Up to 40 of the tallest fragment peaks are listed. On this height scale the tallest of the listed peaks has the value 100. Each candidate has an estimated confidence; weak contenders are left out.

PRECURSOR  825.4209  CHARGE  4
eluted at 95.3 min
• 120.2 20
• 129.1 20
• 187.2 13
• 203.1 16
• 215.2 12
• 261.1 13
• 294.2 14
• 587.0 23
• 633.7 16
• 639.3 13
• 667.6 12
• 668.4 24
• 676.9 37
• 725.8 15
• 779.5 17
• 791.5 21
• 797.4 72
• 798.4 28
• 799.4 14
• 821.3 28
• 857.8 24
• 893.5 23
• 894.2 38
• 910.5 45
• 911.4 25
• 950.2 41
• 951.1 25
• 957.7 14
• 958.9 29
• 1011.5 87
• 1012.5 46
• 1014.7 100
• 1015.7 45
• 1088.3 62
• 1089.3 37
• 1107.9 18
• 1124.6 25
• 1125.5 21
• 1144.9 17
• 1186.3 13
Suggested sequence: MVEKEKDALEGEKNIAIEFLTLENEMFK
Assignment confidence: 0.90
Next best: none in contention
Mods: none | Elemental formula: C146H236N34O48S2 | Calculated monoisotopic mass: 3297.6513 Da | Precursor mass error: +1.0 ppm | Explained intensity: 73% | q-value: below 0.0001 | Source protein: Structural maintenance of chromosomes protein 4 (Smc4, Q8CG47) | Protein's organism: Mus musculus
What each peak is:
294.2 → y2
668.4 → y5
797.4 → y6
910.5 → y7
1011.5 → y8
1124.6 → y9
857.8 → b15++
950.2 → b17++
633.7 → b17+++
1014.7 → b18++
676.9 → b18+++
1088.3 → b19++
725.8 → b19+++
1144.9 → b20++
958.9 → b25+++
129.1 → y1-H2O
1186.3 → b21-H2O++
203.1 → a2
893.5 → b16++ or y7-NH3
821.3 → prec-H2O++++
120.2 → imm(F)
798.4 → y6 iso1
911.4 → y7 iso1
1012.5 → y8 iso1
1125.5 → y9 iso1

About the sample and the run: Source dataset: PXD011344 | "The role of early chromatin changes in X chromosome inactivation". The specimen is from Mus musculus. Sample conditions: strain: TX1072 female embryonic stem cell line or derived clone; material: embryonic stem cell nuclear extract; extract: anti-FLAG immunoprecipitation, on-bead digest. The protease used was trypsin. Tandem mass spectra were obtained on Orbitrap Fusion by means of HCD fragmentation. Fragment m/z values are accurate only to about 0.5.